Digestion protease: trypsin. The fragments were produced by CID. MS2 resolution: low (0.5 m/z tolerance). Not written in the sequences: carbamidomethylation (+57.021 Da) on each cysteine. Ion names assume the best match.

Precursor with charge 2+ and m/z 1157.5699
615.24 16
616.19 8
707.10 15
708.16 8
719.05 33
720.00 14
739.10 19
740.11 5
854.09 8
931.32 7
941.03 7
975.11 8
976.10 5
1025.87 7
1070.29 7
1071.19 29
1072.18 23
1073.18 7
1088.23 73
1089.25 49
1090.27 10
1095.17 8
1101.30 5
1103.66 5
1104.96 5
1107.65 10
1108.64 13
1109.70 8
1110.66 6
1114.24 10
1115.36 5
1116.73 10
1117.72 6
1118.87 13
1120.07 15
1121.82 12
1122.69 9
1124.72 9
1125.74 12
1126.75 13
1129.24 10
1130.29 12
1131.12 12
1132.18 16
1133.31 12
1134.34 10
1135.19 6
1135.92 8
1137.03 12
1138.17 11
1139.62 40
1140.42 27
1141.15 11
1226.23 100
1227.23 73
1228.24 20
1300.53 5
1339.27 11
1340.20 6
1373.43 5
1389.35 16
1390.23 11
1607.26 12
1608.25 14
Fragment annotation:
707.10: y6
708.16: y6 M+1
854.09: y7
941.03: y8
975.11: b8
976.10: b8 M+1
1070.29: b9-H2O
1071.19: b9-NH3
1072.18: b9-NH3 M+1
1088.23: b9
1089.25: b9 M+1
1129.24: y10
1226.23: y11
1227.23: y11 M+1
1339.27: y12
1340.20: y12 M+1
1373.43: b12
Proposed sequence: EFIVADNWLPSTSFPYSLDL
Match confidence: strong
Mods: none | Error: +2.0 ppm | Bonds covered: 6 of 19 | Observed mass: 2313.125 Da | Order taken from the database: E1-W8, S11-T12, P15-L20